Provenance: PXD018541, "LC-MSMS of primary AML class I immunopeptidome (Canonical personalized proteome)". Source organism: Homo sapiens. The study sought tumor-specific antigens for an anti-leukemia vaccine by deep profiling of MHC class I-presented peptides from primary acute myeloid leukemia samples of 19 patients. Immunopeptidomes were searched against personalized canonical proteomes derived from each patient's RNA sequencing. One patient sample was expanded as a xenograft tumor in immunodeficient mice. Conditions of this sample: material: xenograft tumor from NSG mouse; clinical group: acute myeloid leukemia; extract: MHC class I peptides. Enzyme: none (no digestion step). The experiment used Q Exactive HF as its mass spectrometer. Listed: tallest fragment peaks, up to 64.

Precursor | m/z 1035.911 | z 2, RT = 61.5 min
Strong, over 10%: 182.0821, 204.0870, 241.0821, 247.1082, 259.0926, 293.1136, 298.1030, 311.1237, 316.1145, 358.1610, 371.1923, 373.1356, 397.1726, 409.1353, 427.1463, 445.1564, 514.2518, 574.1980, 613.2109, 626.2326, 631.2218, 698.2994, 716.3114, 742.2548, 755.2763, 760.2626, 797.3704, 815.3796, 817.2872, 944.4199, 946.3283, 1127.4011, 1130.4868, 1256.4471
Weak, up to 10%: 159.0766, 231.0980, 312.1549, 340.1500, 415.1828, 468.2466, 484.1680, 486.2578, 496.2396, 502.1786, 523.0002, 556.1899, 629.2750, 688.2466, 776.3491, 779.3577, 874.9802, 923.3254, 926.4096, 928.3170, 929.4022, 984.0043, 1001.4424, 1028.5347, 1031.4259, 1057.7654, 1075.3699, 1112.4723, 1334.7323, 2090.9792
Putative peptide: EEVGVDSVEGEGEEEGEEY [99%]
Elemental formula: C84H123N19O42
Intensity explained: 64%
Bonds covered: 14 of 18
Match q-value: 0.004
Stretches of unproven order: G12-E13, E15-E17
Peak annotations: 182.0821 y1, 231.0980 a2, 241.0821 b2-H2O, 259.0926 b2, 293.1136 y2-H2O, 298.1030 internal-EGE-H2O, 311.1237 y2, 316.1145 internal-EGE, 340.1500 b3-H2O, 358.1610 b3, 371.1923 internal-VGVD, 373.1356 internal-EGEG, 397.1726 b4-H2O, 415.1828 b4, 445.1564 internal-EGEE, 486.2578 a5, 496.2396 b5-H2O, 514.2518 b5, 626.2326 y5, 629.2750 b6, 698.2994 b7-H2O, 716.3114 b7, 755.2763 y6, 797.3704 b8-H2O, 815.3796 b8, 923.3254 y8-H2O, 926.4096 b9-H2O, 944.4199 b9, 1001.4424 b10, 1112.4723 b11-H2O, 1127.4011 y10, 1130.4868 b11, 1256.4471 y11